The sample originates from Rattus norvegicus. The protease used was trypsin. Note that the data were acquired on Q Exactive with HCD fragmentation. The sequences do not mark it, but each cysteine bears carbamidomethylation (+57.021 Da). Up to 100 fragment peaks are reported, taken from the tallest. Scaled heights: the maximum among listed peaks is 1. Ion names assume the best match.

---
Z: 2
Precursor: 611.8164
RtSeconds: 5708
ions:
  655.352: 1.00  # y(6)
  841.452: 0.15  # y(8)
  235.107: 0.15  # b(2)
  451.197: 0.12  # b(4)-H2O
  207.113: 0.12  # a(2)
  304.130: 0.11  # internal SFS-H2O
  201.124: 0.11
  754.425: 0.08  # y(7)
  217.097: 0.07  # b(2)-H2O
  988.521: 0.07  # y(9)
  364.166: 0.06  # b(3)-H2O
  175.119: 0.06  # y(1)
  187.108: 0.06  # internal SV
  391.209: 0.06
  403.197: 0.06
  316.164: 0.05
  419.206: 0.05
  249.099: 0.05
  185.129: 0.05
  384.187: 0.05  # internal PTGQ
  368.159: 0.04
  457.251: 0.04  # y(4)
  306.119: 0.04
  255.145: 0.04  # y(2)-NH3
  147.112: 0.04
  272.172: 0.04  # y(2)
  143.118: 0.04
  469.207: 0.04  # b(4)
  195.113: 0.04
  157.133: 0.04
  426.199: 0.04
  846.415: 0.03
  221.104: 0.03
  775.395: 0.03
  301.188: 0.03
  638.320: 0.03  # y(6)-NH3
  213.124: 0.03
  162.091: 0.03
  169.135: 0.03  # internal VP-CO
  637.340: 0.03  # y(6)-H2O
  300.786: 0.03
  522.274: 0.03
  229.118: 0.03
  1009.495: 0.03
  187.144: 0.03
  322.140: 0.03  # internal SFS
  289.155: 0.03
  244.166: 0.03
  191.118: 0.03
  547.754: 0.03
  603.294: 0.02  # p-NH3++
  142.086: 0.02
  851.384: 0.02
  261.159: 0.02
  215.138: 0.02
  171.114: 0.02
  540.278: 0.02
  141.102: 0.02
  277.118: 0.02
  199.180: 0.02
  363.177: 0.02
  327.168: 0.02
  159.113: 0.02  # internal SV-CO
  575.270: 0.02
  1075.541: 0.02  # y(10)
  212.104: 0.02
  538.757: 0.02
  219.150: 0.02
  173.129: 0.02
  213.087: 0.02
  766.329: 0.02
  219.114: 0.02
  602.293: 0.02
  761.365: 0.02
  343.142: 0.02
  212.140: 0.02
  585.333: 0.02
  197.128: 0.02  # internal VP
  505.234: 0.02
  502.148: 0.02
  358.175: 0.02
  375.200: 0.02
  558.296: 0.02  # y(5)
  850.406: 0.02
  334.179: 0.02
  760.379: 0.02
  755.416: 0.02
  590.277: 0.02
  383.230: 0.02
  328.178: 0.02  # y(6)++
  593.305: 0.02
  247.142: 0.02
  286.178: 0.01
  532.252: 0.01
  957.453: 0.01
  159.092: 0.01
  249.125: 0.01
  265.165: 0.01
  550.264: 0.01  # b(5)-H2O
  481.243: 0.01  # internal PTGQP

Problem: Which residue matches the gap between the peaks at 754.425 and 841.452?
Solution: The difference is 87.027, which corresponds to serine (S), residue mass 87.032.

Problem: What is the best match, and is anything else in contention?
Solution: FSFSVPTGQPR
Probability: 0.99

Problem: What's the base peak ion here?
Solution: That peak, m/z 655.352, is y(6): the last 6 residues (PTGQPR), charge 1+.